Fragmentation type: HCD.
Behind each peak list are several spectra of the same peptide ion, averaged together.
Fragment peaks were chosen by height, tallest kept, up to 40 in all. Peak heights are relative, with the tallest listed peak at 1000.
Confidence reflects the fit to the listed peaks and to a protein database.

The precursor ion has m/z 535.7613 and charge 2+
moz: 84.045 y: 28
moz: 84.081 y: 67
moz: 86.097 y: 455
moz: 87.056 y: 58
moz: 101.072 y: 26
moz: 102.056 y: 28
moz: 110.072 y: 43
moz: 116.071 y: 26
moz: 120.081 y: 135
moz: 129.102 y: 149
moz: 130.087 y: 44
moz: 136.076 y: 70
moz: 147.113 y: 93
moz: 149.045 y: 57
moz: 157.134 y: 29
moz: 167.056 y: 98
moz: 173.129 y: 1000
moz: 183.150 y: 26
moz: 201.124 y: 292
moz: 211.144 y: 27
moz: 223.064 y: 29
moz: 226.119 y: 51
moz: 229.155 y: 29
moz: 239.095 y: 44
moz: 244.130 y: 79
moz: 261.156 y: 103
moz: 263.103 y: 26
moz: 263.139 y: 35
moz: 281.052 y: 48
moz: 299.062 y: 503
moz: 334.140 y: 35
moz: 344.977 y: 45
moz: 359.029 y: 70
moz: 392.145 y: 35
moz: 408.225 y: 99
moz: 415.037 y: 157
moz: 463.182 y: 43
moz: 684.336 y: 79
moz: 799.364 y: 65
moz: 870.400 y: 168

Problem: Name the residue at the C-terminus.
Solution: Lysine, written K.

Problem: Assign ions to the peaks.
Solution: 84.045: immonium E-H2O, 84.081: immonium K-NH3, 86.097: immonium L/I, 87.056: immonium N, 102.056: immonium E, 120.081: immonium F, 129.102: y1-H2O, 130.087: y1-NH3, 147.113: y1, 173.129: a2, 201.124: b2, 244.130: y2-NH3, 261.156: y2, 263.103: internal-DF, 334.140: internal-ADF, 392.145: internal-DFE, 408.225: y3, 463.182: internal-ADFE, 684.336: y5, 799.364: y6, 870.400: y7

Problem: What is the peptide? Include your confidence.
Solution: SLADFEFNK (prob. 0.99)

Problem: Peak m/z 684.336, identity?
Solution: m/z 684.336, ion y5, the last 5 residues (FEFNK), charge 1+.

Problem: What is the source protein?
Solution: UPF0162 protein YchA (ychA, P0AGM5), residues 3 to 11.

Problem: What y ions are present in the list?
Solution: y1, y2, y3, y5, y6 and y7.